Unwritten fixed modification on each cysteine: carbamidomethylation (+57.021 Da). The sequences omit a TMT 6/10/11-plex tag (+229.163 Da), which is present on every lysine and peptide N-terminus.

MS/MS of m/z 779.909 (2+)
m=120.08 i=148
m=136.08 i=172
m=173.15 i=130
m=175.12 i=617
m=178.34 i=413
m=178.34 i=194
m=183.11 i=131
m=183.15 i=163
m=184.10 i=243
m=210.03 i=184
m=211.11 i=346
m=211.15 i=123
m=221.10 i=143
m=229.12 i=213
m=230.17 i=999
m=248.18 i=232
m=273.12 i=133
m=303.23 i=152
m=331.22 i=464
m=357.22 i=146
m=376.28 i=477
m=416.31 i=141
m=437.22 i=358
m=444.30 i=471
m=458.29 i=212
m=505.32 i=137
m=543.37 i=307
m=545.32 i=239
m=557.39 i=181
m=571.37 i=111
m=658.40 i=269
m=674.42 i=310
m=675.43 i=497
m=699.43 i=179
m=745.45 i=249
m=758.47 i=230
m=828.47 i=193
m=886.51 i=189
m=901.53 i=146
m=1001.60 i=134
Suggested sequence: TLVMAVYDFDR (very high)
Molecular formula: C68[13C]4H112N15[15N]O20S
Bonds covered: 7 of 10
Annotation: y1 (175.12); y3 (437.22); b1 (331.22); b2 (444.30); b3 (543.37); b4 (674.42); b5 (745.45); y2-NH3 (273.12); a1 (303.23); a2 (416.31); immonium F (120.08); immonium Y (136.08); intact tag (230.17)

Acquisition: Organisms in this study: Homo sapiens and Rattus norvegicus. Digested with trypsin. Spectra from Orbitrap Fusion Lumos, fragmentation method HCD.